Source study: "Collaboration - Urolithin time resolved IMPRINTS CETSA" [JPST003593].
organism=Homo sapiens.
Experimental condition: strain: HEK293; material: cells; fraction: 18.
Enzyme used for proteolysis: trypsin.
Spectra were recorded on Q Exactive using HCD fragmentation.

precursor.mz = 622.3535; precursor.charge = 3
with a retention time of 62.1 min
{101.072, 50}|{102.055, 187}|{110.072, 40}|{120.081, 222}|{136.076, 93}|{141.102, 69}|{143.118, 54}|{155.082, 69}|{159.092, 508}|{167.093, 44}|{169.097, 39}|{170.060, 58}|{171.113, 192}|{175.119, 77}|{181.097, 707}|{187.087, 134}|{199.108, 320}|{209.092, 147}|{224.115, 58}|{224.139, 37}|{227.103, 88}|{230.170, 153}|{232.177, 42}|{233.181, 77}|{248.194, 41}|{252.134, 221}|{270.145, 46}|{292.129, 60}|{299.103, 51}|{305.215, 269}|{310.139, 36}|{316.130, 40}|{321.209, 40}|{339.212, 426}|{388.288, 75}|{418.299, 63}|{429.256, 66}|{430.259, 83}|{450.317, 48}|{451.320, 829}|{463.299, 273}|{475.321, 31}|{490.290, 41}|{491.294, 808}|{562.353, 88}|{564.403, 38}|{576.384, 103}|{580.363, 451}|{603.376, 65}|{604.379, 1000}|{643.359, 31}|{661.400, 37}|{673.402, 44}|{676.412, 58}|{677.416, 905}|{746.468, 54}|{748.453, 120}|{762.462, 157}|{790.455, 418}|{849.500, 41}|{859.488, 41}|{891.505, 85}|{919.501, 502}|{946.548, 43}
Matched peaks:
y1	451.320
y2	580.363
y3	677.416
y3²⁺	339.212
y4	748.453
y5	849.500
y6	946.548
b1	491.294
b2	604.379
b3	790.455
b4	919.501
y2-H2O	562.353
a1	463.299
a2	576.384
a3	762.462
a4	891.505
int. AP-CO	141.102
int. AP	169.097
int. PT-CO	171.113
int. PT-H2O	181.097
int. PT	199.108
int. EP-H2O	209.092
int. EP	227.103
int. PTA-H2O	252.134
int. PTA	270.145
int. WE	316.130
Imm-E	102.055
Imm-W	159.092
cleaved tag	305.215
Peptide call: (+304.21)-WLWEPTAPEK(+304.21)
Chance of being right: 99%
Modifications: a TMTpro tag on the N-terminus and a TMTpro tag on K10
Calculated monoisotopic mass: 1864.0380 Da
Precursor error: +0.4 ppm
Share of listed intensity explained: 80%
Protein match: Testis-expressed protein 264 (TEX264, Q9Y6I9)
Residues: 301-310
Order not fixed by the main ion series: none